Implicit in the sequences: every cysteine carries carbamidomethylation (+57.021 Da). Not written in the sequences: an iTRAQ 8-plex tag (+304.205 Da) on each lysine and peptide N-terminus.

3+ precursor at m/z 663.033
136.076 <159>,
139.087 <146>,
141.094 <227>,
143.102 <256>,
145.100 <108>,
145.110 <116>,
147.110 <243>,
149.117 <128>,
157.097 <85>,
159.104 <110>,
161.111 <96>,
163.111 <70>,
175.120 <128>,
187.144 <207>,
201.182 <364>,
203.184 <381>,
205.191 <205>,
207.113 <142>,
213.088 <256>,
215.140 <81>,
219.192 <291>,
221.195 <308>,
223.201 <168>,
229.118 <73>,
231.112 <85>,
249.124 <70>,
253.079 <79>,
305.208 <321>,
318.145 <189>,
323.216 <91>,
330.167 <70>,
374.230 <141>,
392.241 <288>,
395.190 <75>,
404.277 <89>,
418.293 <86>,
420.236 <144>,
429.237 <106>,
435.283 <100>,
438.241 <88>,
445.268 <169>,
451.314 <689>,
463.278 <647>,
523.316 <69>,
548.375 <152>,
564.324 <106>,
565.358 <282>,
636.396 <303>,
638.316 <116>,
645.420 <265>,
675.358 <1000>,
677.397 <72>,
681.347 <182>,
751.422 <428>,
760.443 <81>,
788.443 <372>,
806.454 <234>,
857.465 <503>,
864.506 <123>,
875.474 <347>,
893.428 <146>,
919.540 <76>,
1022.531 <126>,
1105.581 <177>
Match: SAPDISFTIDANK
How sure: 0.99
Lower-ranked matches: n/a
Modified residues: only the fixed ones
Chemical formula: C74[13C]14H143N21[15N]2O28
Theoretical neutral mass: 1986.0883 Da
Explained intensity: 48%
Backbone bonds with an ion: 10 of 12
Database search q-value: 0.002
Protein: Dystrobrevin alpha (DTNA, A0A8D0QKB7)
Location: 475-487
Taxon: Sus scrofa
Order not shown by the fragments: P3-D4, F7-T8
Fragment assignments: 187.144 (int TI-CO); 213.088 (int PD); 215.140 (int TI); 229.118 (int DI); 231.112 (int FT-H2O); 249.124 (int FT); 392.241 (b1); 435.283 (a2); 445.268 (b2-H2O); 451.314 (y1); 463.278 (b2); 565.358 (y2); 636.396 (y3); 675.358 (b4); 751.422 (y4); 760.443 (a5); 788.443 (b5); 857.465 (b6-H2O); 864.506 (y5); 875.474 (b6); 1105.581 (b8-H2O)

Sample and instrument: The sample under study is from Sus scrofa domesticus. Protease used: trypsin. Instrument: Orbitrap Fusion; fragmentation: HCD.